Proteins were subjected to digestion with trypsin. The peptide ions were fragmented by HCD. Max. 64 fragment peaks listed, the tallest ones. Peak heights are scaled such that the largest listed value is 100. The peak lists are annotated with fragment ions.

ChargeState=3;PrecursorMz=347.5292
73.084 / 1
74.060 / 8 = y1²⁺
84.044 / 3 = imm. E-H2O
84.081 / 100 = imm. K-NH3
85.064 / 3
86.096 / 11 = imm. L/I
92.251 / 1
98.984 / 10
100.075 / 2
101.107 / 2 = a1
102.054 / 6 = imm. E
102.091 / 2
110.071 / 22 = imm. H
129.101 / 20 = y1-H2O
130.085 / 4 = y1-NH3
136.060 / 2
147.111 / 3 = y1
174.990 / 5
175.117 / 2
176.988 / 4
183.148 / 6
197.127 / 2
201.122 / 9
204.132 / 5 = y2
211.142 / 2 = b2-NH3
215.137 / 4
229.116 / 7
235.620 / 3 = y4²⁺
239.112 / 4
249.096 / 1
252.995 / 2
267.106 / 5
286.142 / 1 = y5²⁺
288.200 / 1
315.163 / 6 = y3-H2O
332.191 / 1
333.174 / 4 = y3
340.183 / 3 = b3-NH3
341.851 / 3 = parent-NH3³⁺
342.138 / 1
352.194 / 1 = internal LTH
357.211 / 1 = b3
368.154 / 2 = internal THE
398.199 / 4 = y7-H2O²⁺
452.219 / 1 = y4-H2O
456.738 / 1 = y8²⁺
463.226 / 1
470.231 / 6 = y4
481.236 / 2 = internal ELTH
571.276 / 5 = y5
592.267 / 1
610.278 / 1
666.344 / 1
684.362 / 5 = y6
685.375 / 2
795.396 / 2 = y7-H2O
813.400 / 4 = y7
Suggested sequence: KVELTHEGK [99%]
Calculated monoisotopic mass: 1039.5662 Da
Cleavages seen: 8 of 8
Observed mass: 1039.566 Da